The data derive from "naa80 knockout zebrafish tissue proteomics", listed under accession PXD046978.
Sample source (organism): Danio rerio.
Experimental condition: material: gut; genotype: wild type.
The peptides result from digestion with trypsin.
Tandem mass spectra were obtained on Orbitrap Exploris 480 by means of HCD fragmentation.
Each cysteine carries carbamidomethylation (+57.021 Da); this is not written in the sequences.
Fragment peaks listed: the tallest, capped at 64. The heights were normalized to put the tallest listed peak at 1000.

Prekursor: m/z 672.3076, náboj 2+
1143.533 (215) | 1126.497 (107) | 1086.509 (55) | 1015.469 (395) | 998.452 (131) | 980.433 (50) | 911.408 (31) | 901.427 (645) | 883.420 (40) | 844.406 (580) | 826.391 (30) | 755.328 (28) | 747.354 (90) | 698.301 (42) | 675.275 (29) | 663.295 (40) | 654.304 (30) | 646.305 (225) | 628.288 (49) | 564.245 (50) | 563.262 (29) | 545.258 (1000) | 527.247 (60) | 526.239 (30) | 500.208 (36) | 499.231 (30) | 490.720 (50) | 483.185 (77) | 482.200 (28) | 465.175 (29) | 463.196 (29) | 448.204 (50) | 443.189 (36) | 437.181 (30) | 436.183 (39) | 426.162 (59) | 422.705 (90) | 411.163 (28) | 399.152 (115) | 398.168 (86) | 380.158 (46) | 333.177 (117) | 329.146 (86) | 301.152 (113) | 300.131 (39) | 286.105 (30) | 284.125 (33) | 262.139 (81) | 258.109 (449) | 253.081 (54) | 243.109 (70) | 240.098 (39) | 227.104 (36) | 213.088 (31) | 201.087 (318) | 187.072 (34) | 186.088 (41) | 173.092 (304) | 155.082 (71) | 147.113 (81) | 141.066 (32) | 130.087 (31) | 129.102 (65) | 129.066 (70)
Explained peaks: y1 (147.11); y2 (262.14); y3 (333.18); y4 (448.20); y5 (545.26); y6 (646.31); y7 (747.35); y8 (844.41); y8²⁺ (422.71); y9 (901.43); y10 (1015.47); y11 (1086.51); y12 (1143.53); b2 (201.09); b3 (258.11); b4 (329.15); b5 (443.19); b6 (500.21); y1-H2O (129.10); y1-NH3 (130.09); y5-H2O (527.25); y6-H2O (628.29); y8-H2O (826.39); y9-H2O (883.42); y10-NH3 (998.45); y10-H2O²⁺ (499.23); y12-NH3 (1126.50); y12-H2O²⁺ (563.26); b3-H2O (240.10); b5-NH3 (426.16); b6-H2O (482.20); b6-NH3 (483.19); a2 (173.09); a4 (301.15); int. GA (129.07); int. GP (155.08); int. AN (186.09); int. EG (187.07); int. PD (213.09); int. GAN (243.11); int. PDA (284.13); int. GANG (300.13); int. PDAD (399.15)
Matches: {"AEGANGPTTPDADK": "confident"}
Formula: C54H86N16O24 | Explained intensity: 88% | Cleavages seen: 12 of 13 | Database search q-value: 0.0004 | Measured neutral mass: 1342.601 Da